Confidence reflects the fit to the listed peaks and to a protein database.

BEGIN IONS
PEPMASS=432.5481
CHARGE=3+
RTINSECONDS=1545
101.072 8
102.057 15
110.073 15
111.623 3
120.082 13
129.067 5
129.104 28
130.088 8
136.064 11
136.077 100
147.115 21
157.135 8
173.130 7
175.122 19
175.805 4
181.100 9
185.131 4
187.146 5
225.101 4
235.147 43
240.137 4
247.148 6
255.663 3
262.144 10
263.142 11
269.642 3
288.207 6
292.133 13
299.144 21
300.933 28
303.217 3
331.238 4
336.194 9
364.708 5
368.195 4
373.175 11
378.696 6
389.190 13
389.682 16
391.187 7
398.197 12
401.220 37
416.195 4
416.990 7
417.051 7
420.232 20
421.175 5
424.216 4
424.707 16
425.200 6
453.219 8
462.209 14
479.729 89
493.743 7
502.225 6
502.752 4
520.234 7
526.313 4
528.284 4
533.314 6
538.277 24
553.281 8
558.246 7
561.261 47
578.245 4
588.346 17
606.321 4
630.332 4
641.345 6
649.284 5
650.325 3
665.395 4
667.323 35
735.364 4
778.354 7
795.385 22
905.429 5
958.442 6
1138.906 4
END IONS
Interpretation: KQYLNEEEDK (0.99)
PTMs: none
Calculated monoisotopic mass: 1294.6041 Da
Intensity explained: 29%
Bond coverage: 7 of 9
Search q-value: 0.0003
Protein match: Uncharacterized protein (C122C_1972, A0A9Q3SX58)
Position in protein: 59-68
Protein's organism: Leuconostoc gasicomitatum
Order not fixed by the main ion series: K1-Y3
Assigned peaks: 136.077 is imm. Y, 129.104 is y1-H2O+, 147.115 is y1+, 420.232 is b3+, 102.057 is imm. E, 120.082 is b2-H2O++, 373.175 is y3-H2O+, 262.144 is y2+, 101.072 is imm. Q, 453.219 is b7++, 130.088 is y1-NH3+, 520.234 is y4+, 391.187 is y3+, 502.225 is y4-H2O+, 533.314 is b4+, 649.284 is y5+, 905.429 is b7+, 630.332 is b5-NH3+, 240.137 is b2-NH3+

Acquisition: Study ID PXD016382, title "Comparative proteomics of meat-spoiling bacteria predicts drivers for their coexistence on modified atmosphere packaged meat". Conditions of this sample: material: bacterial cells; medium: meat simulation medium; time: exponential growth phase. Enzymatic digestion was performed using trypsin. Instrument: Q Exactive HF-X, HCD.